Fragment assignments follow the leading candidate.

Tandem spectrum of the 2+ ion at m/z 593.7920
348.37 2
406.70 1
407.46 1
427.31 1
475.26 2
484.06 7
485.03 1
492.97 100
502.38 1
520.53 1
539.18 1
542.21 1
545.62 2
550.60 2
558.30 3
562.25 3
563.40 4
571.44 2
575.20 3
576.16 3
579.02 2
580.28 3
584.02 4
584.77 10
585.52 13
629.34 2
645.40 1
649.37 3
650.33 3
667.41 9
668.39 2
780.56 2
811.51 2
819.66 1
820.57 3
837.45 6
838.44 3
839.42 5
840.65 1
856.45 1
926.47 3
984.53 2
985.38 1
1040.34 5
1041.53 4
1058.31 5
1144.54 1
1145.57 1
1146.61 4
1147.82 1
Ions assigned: nothing assigned
Sequences that fit: no confident match
Precursor neutral mass: 1185.569 Da

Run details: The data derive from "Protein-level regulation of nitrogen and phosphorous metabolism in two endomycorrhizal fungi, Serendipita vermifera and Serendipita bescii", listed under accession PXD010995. Species: Serendipita vermifera MAFF 305830. The sample: method: 2D LC-MS/MS, LTQ Orbitrap. Proteolysis was carried out with trypsin. Fragment tolerance: 0.5 m/z.